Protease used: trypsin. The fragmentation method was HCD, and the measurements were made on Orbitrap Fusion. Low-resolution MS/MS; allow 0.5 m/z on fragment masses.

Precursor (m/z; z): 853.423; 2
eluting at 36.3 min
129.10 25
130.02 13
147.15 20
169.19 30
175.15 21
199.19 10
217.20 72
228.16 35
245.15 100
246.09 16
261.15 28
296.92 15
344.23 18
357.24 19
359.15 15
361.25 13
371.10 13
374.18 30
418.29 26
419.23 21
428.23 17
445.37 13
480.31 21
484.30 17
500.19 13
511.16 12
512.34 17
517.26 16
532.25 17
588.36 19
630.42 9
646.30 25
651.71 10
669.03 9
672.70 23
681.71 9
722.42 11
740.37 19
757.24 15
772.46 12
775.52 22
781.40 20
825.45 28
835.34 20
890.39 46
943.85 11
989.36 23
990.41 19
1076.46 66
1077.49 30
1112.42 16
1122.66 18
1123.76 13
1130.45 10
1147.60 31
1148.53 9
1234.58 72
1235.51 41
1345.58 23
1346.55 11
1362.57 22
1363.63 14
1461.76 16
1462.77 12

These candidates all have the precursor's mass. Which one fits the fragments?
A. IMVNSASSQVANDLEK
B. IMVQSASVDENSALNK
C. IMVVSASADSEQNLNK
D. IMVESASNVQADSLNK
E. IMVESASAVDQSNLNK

Option B. Counting the matched b and y ions gives 6 for A, 18 for B, 9 for C, 10 for D and 8 for E.

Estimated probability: 0.99
Assignments: {"y1-H2O": 129.10, "y1": 147.15, "a2": 217.20, "b2": 245.15, "y2": 261.15, "b3": 344.23, "y3-NH3": 357.24, "y3": 374.18, "y4-NH3": 428.23, "y4": 445.37, "y5": 532.25, "b6": 630.42, "y6": 646.30, "y13++": 681.71, "y8": 890.39, "y9": 989.36, "y10": 1076.46, "y10 M+1": 1077.49, "y11": 1147.60, "y11 M+1": 1148.53, "y12": 1234.58, "y12 M+1": 1235.51, "y13-NH3": 1345.58, "y13-NH3 M+1": 1346.55, "y13": 1362.57, "y13 M+1": 1363.63, "y14": 1461.76, "y14 M+1": 1462.77}